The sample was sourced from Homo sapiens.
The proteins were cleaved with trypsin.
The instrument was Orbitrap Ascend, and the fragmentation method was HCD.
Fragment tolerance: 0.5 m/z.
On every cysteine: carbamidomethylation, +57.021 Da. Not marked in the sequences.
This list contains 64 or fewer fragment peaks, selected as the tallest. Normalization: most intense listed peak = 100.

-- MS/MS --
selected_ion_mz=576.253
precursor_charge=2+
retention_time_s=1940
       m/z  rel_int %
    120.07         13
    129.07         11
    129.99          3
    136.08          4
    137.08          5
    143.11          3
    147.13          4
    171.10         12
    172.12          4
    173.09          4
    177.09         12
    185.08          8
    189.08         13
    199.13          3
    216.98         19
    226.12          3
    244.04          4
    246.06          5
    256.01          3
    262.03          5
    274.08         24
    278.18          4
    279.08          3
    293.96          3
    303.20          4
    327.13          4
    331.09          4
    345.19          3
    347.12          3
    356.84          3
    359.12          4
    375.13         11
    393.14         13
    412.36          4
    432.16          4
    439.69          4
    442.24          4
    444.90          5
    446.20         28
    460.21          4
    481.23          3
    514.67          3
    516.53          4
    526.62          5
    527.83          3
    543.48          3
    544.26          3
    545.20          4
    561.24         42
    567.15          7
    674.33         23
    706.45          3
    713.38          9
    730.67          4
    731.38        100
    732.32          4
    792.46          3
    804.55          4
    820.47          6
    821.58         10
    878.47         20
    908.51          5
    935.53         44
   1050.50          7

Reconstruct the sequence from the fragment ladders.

The precursor has m/z 576.253 and charge 2+, which gives a neutral mass of 1150.491 Da.

The y series is read from the C-terminus and starts from water plus a proton (19.018):
y ion 185.08: +166.06 = residues not identified by this step
y ion 345.19: +160.11 = C(+57.02)
y ion 446.20: +101.01 = T
y ion 561.24: +115.04 = D
y ion 674.33: +113.09 = L/I
y ion 731.38: +57.05 = G
y ion 878.47: +147.09 = F
y ion 935.53: +57.06 = G
y ion 1050.50: +114.97 = D
Interval from the last y ion to the full peptide (MH+): 101.00 = T

Series: b; read from: N-terminus; start: a proton (1.007):
b2 216.98: +215.97 = a gap (could be D + T, or E + S, in either order)
b3 274.08: +57.10 = G
b ion 706.45: +432.37 = residues not identified by this step
Subtract the last b ion from the whole peptide (MH+, less water): 427.04 = residues not identified by this step

These singly charged ions give only part of the sequence: TDGFGLDTC[gap 166.06]. Leu and Ile weigh the same, so both are written L.

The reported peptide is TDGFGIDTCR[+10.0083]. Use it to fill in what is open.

Gap 166.06 -> R[+10.0083] (166.109)
Whole peptide: calculated 1150.495 Da, measured 1150.491.

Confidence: 99%
Peak identities:
120.07 immonium F
185.08 y1
189.08 a2
199.13 b2-18
216.98 b2
246.06 a3
256.01 b3-18
274.08 b3
327.13 y2-18
345.19 y2
393.14 a4
439.69 y7^2
446.20 y3
460.21 b5-18
561.24 y4
674.33 y5
706.45 b7
713.38 y6-18
731.38 y6
732.32 y6+i
878.47 y7
935.53 y8
1050.50 y9